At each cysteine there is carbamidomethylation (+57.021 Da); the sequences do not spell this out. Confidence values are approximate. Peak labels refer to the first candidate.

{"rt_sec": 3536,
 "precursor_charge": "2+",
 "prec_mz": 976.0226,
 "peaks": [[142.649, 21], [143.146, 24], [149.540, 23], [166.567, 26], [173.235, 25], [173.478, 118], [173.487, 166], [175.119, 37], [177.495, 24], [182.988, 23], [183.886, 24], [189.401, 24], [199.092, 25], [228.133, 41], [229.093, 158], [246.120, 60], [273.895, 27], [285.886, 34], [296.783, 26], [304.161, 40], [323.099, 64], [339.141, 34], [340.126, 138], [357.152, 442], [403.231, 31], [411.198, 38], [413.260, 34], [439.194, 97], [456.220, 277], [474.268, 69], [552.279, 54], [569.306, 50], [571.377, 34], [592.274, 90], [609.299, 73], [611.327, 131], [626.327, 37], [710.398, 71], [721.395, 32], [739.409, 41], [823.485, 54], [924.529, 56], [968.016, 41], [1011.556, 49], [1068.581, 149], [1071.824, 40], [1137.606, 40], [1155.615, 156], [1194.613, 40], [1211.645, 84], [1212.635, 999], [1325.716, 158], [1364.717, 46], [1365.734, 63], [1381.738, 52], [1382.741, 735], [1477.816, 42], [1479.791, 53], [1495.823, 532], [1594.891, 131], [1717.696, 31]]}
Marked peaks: 1382.741 = y12, 1495.823 = y13, 228.133 = b2, 456.220 = b5, 569.306 = b6, 1364.717 = y12-H2O, 1477.816 = y13-H2O, 739.409 = y13-H2O^2, 439.194 = b5-NH3, 552.279 = b6-NH3, 229.093 = int. NGG
Suggested sequence: NLNGGLRRSVGTTYVTDK
Confidence in the match: 60%

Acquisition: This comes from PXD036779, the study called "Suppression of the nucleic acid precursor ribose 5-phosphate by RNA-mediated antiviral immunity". Taxon: Homo sapiens. Recorded for this sample: strain: HEK293 (PKR suppressed); material: cells; time: 48 h after transfection; extract: GFP-Trap pull-down, tryptic digest. Digestion was done with trypsin. Which instrument? Orbitrap Fusion.